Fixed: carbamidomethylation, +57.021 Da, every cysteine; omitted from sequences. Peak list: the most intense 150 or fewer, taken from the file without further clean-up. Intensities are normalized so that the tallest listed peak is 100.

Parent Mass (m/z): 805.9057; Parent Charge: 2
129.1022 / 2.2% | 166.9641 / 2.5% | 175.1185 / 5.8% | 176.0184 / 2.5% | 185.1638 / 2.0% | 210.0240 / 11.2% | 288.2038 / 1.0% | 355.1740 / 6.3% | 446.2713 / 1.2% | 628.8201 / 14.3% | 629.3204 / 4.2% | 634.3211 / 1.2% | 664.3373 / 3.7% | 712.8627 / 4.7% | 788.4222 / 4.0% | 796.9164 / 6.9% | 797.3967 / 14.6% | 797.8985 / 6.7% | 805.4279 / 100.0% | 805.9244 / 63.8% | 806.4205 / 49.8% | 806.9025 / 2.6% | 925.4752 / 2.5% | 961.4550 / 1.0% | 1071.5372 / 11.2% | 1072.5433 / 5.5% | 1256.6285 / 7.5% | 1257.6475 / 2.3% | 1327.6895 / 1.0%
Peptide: WPAPAYHGLGDAISR
Confidence: low
Competing matches: WPAPAYHGLGDALSR (low)
The I/L forms fit the peaks equally well.
Ions assigned (best match): 175.1185 y1, 446.2713 y4, 788.4222 y8, 925.4752 y9, 1256.6285 y12, 628.8201 y12(2+), 664.3373 y13(2+), 712.8627 y14(2+), 355.1740 b3, 797.3967 p-NH3(2+), 629.3204 y12(2+) iso1, 797.8985 p-NH3(2+) iso1

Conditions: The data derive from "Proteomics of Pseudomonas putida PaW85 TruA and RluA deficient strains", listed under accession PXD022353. The sample analysed here came from Pseudomonas putida KT2440. Sample conditions: strain: PaW85 (KT2440 isogenic); material: whole cells; genotype: wild type; medium: M9 glucose + casamino acids; time: mid-log phase. Proteolysis: trypsin. The mass spectrometer was LTQ Orbitrap XL.